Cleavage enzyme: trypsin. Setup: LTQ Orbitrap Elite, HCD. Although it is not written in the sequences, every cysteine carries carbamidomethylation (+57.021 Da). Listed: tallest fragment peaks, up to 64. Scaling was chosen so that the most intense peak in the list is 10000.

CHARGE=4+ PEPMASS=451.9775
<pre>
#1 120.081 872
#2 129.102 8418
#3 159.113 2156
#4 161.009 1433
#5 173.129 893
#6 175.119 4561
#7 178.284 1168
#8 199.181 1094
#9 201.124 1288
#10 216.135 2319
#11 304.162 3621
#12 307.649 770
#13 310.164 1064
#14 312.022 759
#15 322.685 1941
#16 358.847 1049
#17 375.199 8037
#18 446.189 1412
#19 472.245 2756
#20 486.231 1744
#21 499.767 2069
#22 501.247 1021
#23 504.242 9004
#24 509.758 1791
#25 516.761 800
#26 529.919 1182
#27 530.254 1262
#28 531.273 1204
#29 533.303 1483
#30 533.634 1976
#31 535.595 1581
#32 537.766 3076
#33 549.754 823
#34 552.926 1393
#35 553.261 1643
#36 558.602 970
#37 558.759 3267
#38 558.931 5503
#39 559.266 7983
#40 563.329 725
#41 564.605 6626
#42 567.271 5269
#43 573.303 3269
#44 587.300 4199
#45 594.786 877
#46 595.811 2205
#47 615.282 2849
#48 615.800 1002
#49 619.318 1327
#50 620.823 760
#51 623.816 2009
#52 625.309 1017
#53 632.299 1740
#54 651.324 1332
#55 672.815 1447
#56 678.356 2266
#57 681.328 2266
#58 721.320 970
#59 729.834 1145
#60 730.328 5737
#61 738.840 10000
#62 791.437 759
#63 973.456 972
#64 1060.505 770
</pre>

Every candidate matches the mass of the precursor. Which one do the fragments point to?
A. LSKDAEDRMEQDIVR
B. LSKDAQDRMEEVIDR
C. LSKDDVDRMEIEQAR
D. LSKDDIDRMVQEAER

The answer is D.

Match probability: 99%
Identified fragments: 173.129 a(2), 175.119 y(1), 201.124 b(2), 216.135 internal SK, 304.162 y(2), 307.649 y(5)-H2O++, 358.847 b(9)+++, 375.199 y(3), 446.189 internal SKDD, 472.245 b(8)++, 486.231 y(4)-H2O, 501.247 b(13)+++, 504.242 y(4), 509.758 y(8)++, 535.595 y(13)+++, 537.766 b(9)++, 558.759 y(9)-NH3++, 564.605 y(14)+++, 567.271 y(9)++, 587.300 b(10)++, 623.816 y(10)++, 632.299 y(5), 651.324 b(11)++, 672.815 y(11)-NH3++, 681.328 y(11)++, 729.834 y(12)-H2O++, 730.328 y(12)-NH3++, 738.840 y(12)++